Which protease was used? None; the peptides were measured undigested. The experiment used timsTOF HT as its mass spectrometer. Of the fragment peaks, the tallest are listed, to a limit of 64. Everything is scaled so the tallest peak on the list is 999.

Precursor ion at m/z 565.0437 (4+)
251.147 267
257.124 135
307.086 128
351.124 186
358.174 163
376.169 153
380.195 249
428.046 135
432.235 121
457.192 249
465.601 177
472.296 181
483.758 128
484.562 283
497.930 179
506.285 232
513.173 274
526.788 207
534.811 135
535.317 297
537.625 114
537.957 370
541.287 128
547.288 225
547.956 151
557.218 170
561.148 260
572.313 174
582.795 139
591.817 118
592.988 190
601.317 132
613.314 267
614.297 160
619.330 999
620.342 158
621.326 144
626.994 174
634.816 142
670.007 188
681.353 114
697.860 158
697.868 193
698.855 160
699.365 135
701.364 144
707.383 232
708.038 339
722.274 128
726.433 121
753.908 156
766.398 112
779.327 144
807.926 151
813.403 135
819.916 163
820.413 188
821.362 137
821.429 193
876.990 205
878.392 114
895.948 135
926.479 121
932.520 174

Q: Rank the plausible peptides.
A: HLEVFSPRNEGKPFPKHTH
Confidence: 0.99

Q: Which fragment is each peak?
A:
- 257.124: y(2)
- 619.330: y(5)
- 766.398: y(6)
- 432.235: y(7)(2+)
- 707.383: y(18)(3+)
- 251.147: b(2)
- 380.195: b(3)
- 483.758: b(8)(2+)
- 697.860: b(12)(2+)
- 497.930: b(13)(3+)
- 819.916: b(14)(2+)
- 701.364: b(18)(3+)
- 376.169: y(3)-18
- 601.317: y(5)-18
- 807.926: y(14)-17(2+)
- 820.413: b(14)(2+)+i